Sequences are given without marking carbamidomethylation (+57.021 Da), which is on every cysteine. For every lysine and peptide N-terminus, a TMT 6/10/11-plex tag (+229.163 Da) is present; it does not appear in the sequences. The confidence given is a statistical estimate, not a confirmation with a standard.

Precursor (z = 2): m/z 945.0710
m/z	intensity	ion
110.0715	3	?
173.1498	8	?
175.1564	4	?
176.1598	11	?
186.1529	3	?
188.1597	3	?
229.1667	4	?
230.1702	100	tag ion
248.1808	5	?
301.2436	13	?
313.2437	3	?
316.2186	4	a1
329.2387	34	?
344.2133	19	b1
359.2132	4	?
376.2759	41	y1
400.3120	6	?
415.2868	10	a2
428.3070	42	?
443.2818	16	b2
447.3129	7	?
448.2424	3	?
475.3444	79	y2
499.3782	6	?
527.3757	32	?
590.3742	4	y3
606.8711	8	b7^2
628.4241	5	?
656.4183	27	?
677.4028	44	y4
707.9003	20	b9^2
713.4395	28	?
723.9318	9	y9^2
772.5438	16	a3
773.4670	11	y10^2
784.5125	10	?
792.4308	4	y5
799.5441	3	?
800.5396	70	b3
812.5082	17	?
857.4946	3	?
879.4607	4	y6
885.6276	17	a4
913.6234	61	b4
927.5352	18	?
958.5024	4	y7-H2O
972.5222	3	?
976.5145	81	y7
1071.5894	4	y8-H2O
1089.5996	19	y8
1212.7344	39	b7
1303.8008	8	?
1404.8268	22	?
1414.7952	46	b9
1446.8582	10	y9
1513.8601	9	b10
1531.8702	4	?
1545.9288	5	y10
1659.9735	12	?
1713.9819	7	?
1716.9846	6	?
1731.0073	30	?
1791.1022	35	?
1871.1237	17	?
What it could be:
#1 NVKLPSDSDVK	99%
Mods: only the fixed ones | Precursor mass error: +1.9 ppm | Share of listed intensity explained: 63% | Backbone bonds with an ion: 10 of 10 | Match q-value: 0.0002

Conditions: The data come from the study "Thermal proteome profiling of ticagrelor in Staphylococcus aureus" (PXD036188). The sample was taken from Staphylococcus aureus. Sample conditions: tmt mix: ticagrelor doses and temperatures (2D thermal proteome profiling). Proteins were digested with trypsin. Note that the instrument was Q Exactive.